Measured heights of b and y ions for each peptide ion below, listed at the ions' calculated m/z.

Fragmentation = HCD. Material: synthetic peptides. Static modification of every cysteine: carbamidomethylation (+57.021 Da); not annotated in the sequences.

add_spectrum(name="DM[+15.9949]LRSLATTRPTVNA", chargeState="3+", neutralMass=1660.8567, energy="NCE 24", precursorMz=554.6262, x=[204.098, 263.070, 266.631, 366.689, 402.208, 430.235, 452.731, 501.267, 532.255, 581.306, 619.287, 643.862, 657.368, 680.356, 700.404, 729.890, 732.371, 758.416, 786.912, 803.408, 859.463, 930.500], i=[21, 3, 1, 6, 12, 3, 6, 4, 1, 15, 2, 1, 2, 21, 3, 100, 9, 5, 56, 10, 7, 2], assignment=["y2", "b2", "b4++", "b6++", "b7++", "y8++", "b8++", "y5", "b4", "b10++", "b5", "y12++", "y6", "b12++", "y13++", "b13++", "b6", "y7", "b14++", "b7", "y8", "y9"])

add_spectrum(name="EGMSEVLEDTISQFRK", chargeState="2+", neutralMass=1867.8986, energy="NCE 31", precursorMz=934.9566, x=[147.113, 187.071, 303.214, 405.144, 450.282, 534.186, 578.341, 633.255, 665.373, 776.404, 778.457, 879.505, 994.532, 1123.574, 1236.658, 1335.727, 1551.801], i=[6, 8, 8, 8, 7, 21, 10, 22, 45, 10, 11, 34, 51, 71, 100, 33, 7], assignment=["y1", "b2", "y2", "b4", "y3", "b5", "y4", "b6", "y5", "y13++", "y6", "y7", "y8", "y9", "y10", "y11", "y13"])

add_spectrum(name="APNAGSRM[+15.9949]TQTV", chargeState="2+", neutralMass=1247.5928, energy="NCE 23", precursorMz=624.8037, x=[118.086, 169.097, 219.134, 283.140, 347.193, 354.177, 411.199, 451.711, 483.737, 498.231, 515.740, 540.759, 566.264, 589.285, 595.276, 654.332, 751.377, 801.367, 838.409, 895.430, 902.415, 966.467, 1030.474, 1080.510], i=[2, 11, 31, 14, 5, 25, 5, 2, 3, 4, 57, 15, 100, 74, 2, 3, 5, 5, 9, 47, 10, 22, 35, 30], assignment=["y1", "b2", "y2", "b3", "y3", "b4", "b5", "b9++", "y9++", "b6", "b10++", "y10++", "b11++", "y11++", "y5", "b7", "y6", "b8", "y7", "y8", "b9", "y9", "b10", "y10"])

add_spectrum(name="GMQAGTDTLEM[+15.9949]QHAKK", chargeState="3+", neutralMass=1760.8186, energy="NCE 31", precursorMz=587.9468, x=[147.113, 189.069, 275.208, 317.128, 346.245, 379.703, 388.165, 444.224, 483.304, 500.766, 551.290, 608.803, 611.362, 659.327, 687.838, 723.356, 758.398, 787.386, 887.440, 1000.524, 1101.572, 1374.668], i=[12, 32, 12, 32, 16, 3, 3, 3, 9, 7, 31, 24, 7, 21, 81, 100, 12, 31, 27, 14, 7, 3], assignment=["y1", "b2", "y2", "b3", "y3", "y6++", "b4", "y7++", "y4", "y8++", "y9++", "y10++", "y5", "y11++", "y12++", "y13++", "y6", "y14++", "y7", "y8", "y9", "y12"])

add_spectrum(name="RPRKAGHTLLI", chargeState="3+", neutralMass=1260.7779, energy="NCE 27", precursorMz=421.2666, x=[132.102, 245.186, 402.241, 452.765, 509.307, 565.849], i=[22, 22, 18, 16, 100, 62], assignment=["y1", "y2", "b7++", "b8++", "b9++", "b10++"])

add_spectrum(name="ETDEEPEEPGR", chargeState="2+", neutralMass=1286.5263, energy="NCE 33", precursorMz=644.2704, x=[175.119, 231.098, 329.193, 342.669, 346.124, 458.236, 475.167, 587.278, 684.331, 813.374, 942.416, 1057.443], i=[14, 3, 33, 11, 4, 10, 2, 12, 100, 15, 8, 12], assignment=["y1", "b2", "y3", "y6++", "b3", "y4", "b4", "y5", "y6", "y7", "y8", "y9"])

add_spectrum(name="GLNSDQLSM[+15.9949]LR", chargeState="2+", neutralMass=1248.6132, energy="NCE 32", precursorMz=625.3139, x=[171.113, 175.119, 285.156, 288.203, 372.188, 382.210, 435.238, 439.724, 483.240, 487.215, 522.270, 615.273, 635.354, 728.357, 763.413, 878.440, 965.472, 1079.515], i=[45, 21, 18, 19, 8, 2, 17, 1, 2, 5, 100, 3, 65, 3, 50, 44, 46, 27], assignment=["b2", "y1", "b3", "y2", "b4", "y6++", "y3", "y7++", "y8++", "b5", "y4", "b6", "y5", "b7", "y6", "y7", "y8", "y9"])

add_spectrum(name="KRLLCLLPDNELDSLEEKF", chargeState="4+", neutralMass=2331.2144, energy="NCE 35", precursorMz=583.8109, x=[166.086, 285.203, 294.181, 333.179, 336.205, 376.695, 392.747, 398.287, 423.224, 449.289, 451.583, 490.750, 497.815, 511.371, 552.266, 555.329, 612.350, 665.350, 671.402, 676.871, 733.413, 735.380, 784.486, 790.927, 834.443, 867.409, 897.570, 980.494, 1109.650], i=[100, 2, 39, 4, 5, 2, 24, 3, 22, 64, 5, 2, 4, 6, 31, 31, 54, 13, 3, 85, 5, 4, 16, 9, 3, 45, 55, 9, 2], assignment=["y1", "b2", "y2", "y5++", "b5++", "y6++", "b6++", "b3", "y3", "b7++", "b11+++", "y8++", "b8++", "b4", "y4", "b9++", "b10++", "y5", "b5", "b11++", "b12++", "y18+++", "b6", "b13++", "b14++", "y7", "b7", "y8", "b9"])

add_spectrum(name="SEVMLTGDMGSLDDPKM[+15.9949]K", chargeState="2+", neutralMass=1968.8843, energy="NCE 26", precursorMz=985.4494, x=[217.082, 294.148, 316.150, 447.191, 519.296, 560.275, 634.323, 661.323, 749.350, 827.878, 877.412, 1137.528, 1309.576, 1410.624], i=[12, 11, 40, 24, 100, 11, 19, 10, 10, 9, 9, 11, 25, 21], assignment=["b2", "y2", "b3", "b4", "y4", "b5", "y5", "b6", "y6", "y15++", "y16++", "y10", "y12", "y13"])

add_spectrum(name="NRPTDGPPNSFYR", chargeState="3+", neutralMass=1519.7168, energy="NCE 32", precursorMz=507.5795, x=[175.119, 271.151, 292.643, 321.154, 338.182, 369.680, 392.193, 418.206, 440.719, 469.252, 485.251, 572.283, 584.279, 641.300, 686.326, 703.844, 738.353, 783.378, 880.431, 937.453], i=[13, 10, 1, 10, 3, 5, 5, 2, 15, 4, 6, 12, 17, 100, 17, 1, 2, 81, 2, 1], assignment=["y1", "b2", "b5++", "b6++", "y2", "b7++", "y6++", "b8++", "y7++", "b4", "y3", "y4", "b5", "b6", "y5", "y12++", "b7", "y6", "y7", "y8"])

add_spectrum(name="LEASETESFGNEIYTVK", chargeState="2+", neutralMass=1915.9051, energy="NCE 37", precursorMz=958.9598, x=[147.113, 243.134, 246.181, 314.171, 347.229, 401.203, 510.292, 530.246, 623.376, 752.419, 760.336, 866.462, 923.483, 1070.552, 1157.584, 1286.626, 1387.674, 1516.717], i=[24, 100, 17, 19, 25, 4, 49, 4, 16, 6, 2, 6, 26, 13, 20, 8, 8, 3], assignment=["y1", "b2", "y2", "b3", "y3", "b4", "y4", "b5", "y5", "y6", "b7", "y7", "y8", "y9", "y10", "y11", "y12", "y13"])

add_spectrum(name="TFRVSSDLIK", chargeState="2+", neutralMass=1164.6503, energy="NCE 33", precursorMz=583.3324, x=[147.113, 249.123, 260.197, 296.166, 373.281, 397.196, 405.224, 453.738, 459.274, 488.308, 504.293, 510.280, 532.809, 591.325, 662.372, 678.357, 761.440, 793.384, 906.468, 917.541, 1019.552, 1064.610], i=[71, 3, 23, 1, 16, 12, 4, 5, 1, 1, 1, 1, 1, 2, 3, 1, 4, 100, 84, 1, 39, 1], assignment=["y1", "b2", "y2", "b5++", "y3", "b7++", "b3", "b8++", "y8++", "y4", "b4", "b9++", "y9++", "b5", "y6", "b6", "y7", "b7", "b8", "y8", "b9", "y9"])

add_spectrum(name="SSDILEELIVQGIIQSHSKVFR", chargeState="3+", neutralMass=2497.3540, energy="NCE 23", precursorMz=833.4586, x=[175.119, 290.098, 403.182, 516.266, 636.365, 700.394, 749.928, 774.352, 806.470, 863.012, 887.436, 927.533, 992.055, 1000.520, 1039.560, 1048.597, 1105.139, 1162.652], i=[9, 16, 22, 16, 13, 19, 29, 11, 34, 20, 14, 43, 100, 9, 7, 90, 17, 19], assignment=["y1", "b3", "b4", "b5", "y11++", "y12++", "y13++", "b7", "y14++", "y15++", "b8", "y16++", "y17++", "b9", "b19++", "y18++", "y19++", "y20++"])

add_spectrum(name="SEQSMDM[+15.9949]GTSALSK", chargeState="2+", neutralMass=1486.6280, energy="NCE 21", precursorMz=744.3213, x=[147.113, 217.082, 234.145, 345.140, 347.229, 418.266, 432.173, 505.298, 563.213, 606.346, 636.284, 663.367, 678.240, 810.403, 825.275, 925.430, 983.344, 1056.470, 1070.376, 1141.414, 1143.502, 1254.498, 1271.561, 1341.530], i=[9, 18, 42, 27, 16, 10, 16, 16, 14, 3, 100, 24, 11, 20, 10, 59, 7, 28, 2, 7, 61, 23, 9, 3], assignment=["y1", "b2", "y2", "b3", "y3", "y4", "b4", "y5", "b5", "y6", "y12++", "y7", "b6", "y8", "b7", "y9", "b9", "y10", "b10", "b11", "y11", "b12", "y12", "b13"])